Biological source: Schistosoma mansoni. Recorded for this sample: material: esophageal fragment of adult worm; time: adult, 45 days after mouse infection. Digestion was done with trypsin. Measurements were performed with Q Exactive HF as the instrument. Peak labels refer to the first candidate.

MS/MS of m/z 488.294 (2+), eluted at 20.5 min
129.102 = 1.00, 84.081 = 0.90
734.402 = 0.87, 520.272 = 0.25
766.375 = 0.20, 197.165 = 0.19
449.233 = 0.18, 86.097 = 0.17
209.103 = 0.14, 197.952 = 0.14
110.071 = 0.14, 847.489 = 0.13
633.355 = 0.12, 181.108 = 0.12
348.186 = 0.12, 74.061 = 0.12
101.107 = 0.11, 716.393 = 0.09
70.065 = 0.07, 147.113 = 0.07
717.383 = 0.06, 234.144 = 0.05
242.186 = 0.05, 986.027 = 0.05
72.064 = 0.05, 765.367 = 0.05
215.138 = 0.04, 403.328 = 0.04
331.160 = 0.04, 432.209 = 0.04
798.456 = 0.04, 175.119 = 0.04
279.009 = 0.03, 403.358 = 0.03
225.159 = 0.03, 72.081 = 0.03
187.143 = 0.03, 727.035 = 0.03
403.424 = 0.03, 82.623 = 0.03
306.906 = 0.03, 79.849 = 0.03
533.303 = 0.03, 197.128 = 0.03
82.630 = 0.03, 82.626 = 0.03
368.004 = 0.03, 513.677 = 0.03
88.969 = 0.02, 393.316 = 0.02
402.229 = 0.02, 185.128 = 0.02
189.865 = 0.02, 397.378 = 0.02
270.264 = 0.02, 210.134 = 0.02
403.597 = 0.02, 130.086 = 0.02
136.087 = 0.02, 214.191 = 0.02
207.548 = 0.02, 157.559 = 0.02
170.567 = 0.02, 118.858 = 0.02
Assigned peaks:
147.113  y1 +K
234.144  y2 +S
348.186  y3 +N
449.233  y4 +T
520.272  y5 +A
633.355  y6 +I
734.402  y7 +T
847.489  y8 +I
242.186  b2 +KI
129.102  y1-H2O
130.086  y1-NH3
331.160  y3-NH3
432.209  y4-NH3
716.393  y7-H2O
225.159  b2-NH3
101.107  a1
214.191  a2
74.061  T immonium
84.081  K-NH3 immonium
86.097  L/I immonium
Putative IDs: {"KITIATNSK": "99%"}
Monoisotopic mass: 974.5760 Da; Intensity explained: 68%; Cleavages seen: 8 of 8; Neutral mass: 974.573 Da; Stretches of unproven order: none